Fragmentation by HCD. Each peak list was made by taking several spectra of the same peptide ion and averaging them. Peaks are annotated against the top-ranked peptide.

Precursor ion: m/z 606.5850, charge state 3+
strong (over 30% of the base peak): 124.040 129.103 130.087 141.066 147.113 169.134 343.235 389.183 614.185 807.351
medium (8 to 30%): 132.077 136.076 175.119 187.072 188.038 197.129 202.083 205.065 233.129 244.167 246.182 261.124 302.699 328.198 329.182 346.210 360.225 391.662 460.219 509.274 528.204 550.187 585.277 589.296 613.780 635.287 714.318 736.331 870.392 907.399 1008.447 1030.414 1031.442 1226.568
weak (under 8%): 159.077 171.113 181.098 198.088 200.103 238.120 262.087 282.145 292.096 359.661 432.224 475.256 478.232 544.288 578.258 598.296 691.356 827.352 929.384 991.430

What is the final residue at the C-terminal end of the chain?
Lysine, written K.

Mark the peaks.
147.11 [y1+], 614.19 [b6+], 129.10 [y1-H2O+], 130.09 [y1-NH3+], 141.07 [b2-CH4SO+], 807.35 [y15++], 205.07 [b2+], 1008.45 [y9+], 550.19 [b6-CH4SO+], 246.18 [y2+], 360.23 [y3+], 907.40 [y8+], 736.33 [y6+], 635.29 [y5+], 475.26 [y4+], 262.09 [b3+], 359.66 [y6-H2O++], 991.43 [y9-NH3+], 198.09 [b3-CH4SO+]

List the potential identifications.
GM(+15.99)GESNPVTGNTC(+57.02)DNVK with a sodium ion in place of a proton (+21.982 Da) (unlocalised)
Est. probability: 99%

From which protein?
Outer membrane protein A (ompA, P0A910), residues 299 to 315.